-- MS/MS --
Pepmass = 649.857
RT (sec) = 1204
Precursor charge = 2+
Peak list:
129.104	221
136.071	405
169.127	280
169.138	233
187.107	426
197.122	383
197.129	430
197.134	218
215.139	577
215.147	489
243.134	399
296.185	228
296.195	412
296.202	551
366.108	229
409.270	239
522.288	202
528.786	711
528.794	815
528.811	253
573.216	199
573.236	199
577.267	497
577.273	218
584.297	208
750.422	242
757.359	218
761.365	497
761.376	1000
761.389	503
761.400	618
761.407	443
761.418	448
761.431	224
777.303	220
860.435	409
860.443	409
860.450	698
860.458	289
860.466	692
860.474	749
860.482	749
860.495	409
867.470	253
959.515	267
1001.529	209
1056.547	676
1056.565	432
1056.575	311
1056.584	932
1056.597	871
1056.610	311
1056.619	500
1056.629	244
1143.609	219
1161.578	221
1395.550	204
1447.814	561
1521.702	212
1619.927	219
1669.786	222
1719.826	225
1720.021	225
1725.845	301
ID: EIPVVIAASEDR
Conf.: fairly confident
Other candidates: nothing close
Chemical formula: C56H95N15O20; Share of listed intensity explained: 18%; Bond coverage: 5 of 11; Source protein: Glycosyltransferase 8 domain-containing protein 1 (GLT8D1, Q68CQ7); Protein positions: 65-76; Observed mass: 1297.699 Da; Residues whose order the peaks leave open: E1-I2, I6-A7, A8-R12
Interpreted peaks:
577.267 y5
761.376 y7
860.450 y8
959.515 y9
1056.565 y10
528.786 y10++
243.134 b2
215.139 a2

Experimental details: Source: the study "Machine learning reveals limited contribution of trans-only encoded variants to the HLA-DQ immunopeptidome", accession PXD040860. Sample from Homo sapiens. Experimental condition: run type: fraction series; strain: IHW09075; material: HLA-homozygous B lymphoblastoid cells; medium: RPMI with 15% fetal bovine serum and sodium pyruvate; extract: HLA-DQ-bound peptides (SPVL3 antibody affinity eluate); fraction: RP-HPLC fraction 20. Proteolytic digestion was not part of the sample preparation. The mass spectrometer was TripleTOF 5600.